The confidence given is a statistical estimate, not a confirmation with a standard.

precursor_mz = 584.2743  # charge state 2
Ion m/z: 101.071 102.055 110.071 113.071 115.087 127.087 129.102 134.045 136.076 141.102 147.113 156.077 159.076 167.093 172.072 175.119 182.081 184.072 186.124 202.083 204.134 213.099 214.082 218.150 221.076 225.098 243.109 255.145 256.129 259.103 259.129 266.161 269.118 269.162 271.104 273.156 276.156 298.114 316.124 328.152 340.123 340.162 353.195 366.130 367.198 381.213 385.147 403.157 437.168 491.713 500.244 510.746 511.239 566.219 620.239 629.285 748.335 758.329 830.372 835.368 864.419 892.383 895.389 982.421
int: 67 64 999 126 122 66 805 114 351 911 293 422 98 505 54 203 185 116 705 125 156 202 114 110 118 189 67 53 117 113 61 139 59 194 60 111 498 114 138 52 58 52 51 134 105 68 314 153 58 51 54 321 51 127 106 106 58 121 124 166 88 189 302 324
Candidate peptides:
#1 [+57.0215]-KSHEESHKE [0.70]
#2 K[+57.0215]SHEESHKE [0.20]
Protein match: Protein S100-A8 (S100A8, P05109)
Taxon: Homo sapiens
Neutral mass: 1166.534 Da
Annotation under the best match:
110.071: imm H
186.124: b1
276.156: y2
982.421: y8
510.746: b8++
895.389: y7
892.383: b7
758.329: y6
256.129: b2-NH3
273.156: b2
629.285: y5
102.055: imm E
259.129: y2-NH3
500.244: y4
255.145: b2-H2O
491.713: y8++
353.195: SHK internal

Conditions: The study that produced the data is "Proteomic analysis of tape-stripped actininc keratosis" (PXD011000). The sample derives from Homo sapiens. Recorded for this sample: material: skin stratum corneum (tape strip); clinical group: actinic keratosis lesion. Protein cleavage by trypsin. Fragmentation was carried out by HCD, with Q Exactive as the instrument.